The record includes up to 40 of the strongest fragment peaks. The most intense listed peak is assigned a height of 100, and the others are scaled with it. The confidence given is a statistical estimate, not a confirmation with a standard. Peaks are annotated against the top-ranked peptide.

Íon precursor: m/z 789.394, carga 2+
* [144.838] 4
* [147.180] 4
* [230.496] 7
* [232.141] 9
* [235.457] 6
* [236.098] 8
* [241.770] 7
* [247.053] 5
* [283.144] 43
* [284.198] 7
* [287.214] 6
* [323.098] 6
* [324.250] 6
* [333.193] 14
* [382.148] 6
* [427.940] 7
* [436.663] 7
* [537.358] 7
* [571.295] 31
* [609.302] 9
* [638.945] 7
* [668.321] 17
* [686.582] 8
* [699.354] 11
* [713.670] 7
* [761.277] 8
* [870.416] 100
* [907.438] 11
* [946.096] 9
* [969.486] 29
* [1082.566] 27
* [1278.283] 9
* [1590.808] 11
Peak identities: 232.141 y2; 571.295 y5; 699.354 y6; 870.416 y8; 969.486 y9; 1082.566 y10; 609.302 b5; 283.144 a2
Rank 1: FYGQLVGNQPQNGR, 0.90
Elemental formula: C69H104N22O21 | Theoretical neutral mass: 1576.7746 Da | Intensity explained: 57% | Bond coverage: 6 of 13 | Protein match: Probable E3 ubiquitin-protein ligase DTX3 (Dtx3, Q80V91) | Protein's organism: Mus musculus

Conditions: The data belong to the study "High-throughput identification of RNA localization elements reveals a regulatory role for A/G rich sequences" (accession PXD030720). Sample origin: Mus musculus. Experimental condition: material: RNA pull-down eluate from differentiated neuronal cell lysate; extract: desthiobiotinylated RNA affinity purification. The peptides come from proteins digested with trypsin. Measurements were performed with Q Exactive HF as the instrument. Where isotope peaks gave a fragment's charge, it was converted to its singly charged m/z.